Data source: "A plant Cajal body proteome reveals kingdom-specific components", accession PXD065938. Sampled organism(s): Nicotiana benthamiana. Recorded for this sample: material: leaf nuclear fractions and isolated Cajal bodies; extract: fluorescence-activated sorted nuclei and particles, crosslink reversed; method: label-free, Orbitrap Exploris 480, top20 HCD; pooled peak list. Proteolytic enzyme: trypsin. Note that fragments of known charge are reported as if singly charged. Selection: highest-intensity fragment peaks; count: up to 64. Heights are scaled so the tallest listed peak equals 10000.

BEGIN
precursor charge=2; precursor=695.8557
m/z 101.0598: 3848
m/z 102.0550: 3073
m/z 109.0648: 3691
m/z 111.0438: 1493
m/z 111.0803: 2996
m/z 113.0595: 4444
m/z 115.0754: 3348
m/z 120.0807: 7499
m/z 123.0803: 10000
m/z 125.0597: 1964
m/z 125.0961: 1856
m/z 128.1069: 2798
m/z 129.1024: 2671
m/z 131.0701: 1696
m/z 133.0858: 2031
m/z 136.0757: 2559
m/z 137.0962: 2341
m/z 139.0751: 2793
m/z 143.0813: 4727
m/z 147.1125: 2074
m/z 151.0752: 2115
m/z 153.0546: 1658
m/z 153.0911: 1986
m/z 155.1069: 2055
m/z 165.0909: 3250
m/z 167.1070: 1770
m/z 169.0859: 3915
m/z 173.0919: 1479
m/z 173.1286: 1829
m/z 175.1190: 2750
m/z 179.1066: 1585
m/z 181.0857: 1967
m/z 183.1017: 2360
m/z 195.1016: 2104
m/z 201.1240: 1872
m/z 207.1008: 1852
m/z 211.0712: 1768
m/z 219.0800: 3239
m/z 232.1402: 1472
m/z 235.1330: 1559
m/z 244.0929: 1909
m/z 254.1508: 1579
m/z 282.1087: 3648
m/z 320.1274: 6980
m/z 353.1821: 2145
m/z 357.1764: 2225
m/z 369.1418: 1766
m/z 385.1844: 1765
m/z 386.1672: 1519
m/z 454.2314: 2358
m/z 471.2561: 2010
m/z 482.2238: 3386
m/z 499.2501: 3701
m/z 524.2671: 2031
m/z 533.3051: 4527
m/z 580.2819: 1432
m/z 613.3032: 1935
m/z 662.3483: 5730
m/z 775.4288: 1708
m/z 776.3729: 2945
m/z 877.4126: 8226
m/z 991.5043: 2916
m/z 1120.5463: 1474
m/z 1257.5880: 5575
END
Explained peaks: 102.0550: y1; 120.0807: imm F; 143.0813: b2; 173.0919: y2; 320.1274: y3; 369.1418: b4-NH3; 386.1672: b4; 471.2561: a5; 482.2238: b5-NH3; 499.2501: b5; 580.2819: y5
Peptide candidates:
#1 AAENLIQAFIM[+15.9949]AT[-18.0106] (0.90)
Molecular formula: C62H99N15O19S
Precursor mass error: +0.4 ppm
Intensity explained: 20%
Backbone bonds with an ion: 7 of 12
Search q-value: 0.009
Precursor neutral mass: 1389.697 Da
Stretches of unproven order: E3-N4, I6-A8, F9-I10